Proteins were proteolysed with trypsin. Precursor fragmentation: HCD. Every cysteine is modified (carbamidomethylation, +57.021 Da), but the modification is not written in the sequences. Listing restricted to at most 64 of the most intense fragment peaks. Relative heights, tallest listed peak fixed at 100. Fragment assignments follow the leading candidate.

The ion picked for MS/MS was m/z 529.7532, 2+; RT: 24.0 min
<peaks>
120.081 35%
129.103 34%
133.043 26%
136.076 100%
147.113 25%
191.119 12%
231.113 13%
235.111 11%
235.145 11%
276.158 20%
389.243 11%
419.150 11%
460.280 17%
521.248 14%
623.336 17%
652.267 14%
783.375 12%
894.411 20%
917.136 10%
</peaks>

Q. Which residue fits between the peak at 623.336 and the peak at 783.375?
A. The difference is 160.039, which corresponds to cysteine (C) with carbamidomethylation, residue mass 160.031.

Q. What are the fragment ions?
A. y1 +K at 147.113 | y2 +E at 276.158 | y3 +L at 389.243 | y4 +A at 460.280 | y5 +Y at 623.336 | y6 +C at 783.375 | y1-H2O at 129.103 | b5-H2O at 652.267 | precursor-NH3^2 at 521.248 | internal YA at 235.111 | immonium F at 120.081 | immonium C(cam) at 133.043 | immonium Y at 136.076

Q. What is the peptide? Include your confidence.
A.
1. QFCYALEK (99%)

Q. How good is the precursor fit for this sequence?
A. That is an error of +1.5 ppm, since the calculated m/z is 529.7524.